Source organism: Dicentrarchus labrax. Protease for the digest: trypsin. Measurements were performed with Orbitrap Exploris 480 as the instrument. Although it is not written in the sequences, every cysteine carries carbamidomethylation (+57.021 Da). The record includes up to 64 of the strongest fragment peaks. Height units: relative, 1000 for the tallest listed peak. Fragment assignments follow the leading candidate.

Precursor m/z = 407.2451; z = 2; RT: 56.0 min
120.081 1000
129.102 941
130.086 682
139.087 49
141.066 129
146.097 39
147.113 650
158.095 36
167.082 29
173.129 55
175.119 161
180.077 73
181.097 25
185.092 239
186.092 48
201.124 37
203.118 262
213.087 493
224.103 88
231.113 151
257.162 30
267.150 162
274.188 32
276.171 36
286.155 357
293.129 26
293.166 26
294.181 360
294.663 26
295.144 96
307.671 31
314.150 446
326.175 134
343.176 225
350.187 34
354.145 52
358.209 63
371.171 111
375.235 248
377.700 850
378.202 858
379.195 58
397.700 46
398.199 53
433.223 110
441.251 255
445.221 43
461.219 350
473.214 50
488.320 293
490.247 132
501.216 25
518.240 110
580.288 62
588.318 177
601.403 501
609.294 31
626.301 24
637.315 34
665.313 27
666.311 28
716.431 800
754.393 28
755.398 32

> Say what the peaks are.
y1 175.119, y2 274.188, y3 375.235, y4 488.320, y5 601.403, y6 716.431, b2 213.087, b3 326.175, y2-NH3 257.162, y3-NH3 358.209, a2 185.092

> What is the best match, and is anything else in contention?
PDLITVR - 99%

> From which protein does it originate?
Complement C3 (LOC127354389, A0A8C4HN87), residues 841 to 847.

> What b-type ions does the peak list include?
b2 and b3.

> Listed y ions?
y1, y2, y3, y4, y5 and y6.

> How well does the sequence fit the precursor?
That is an error of +0.1 ppm, since the calculated m/z is 407.2451.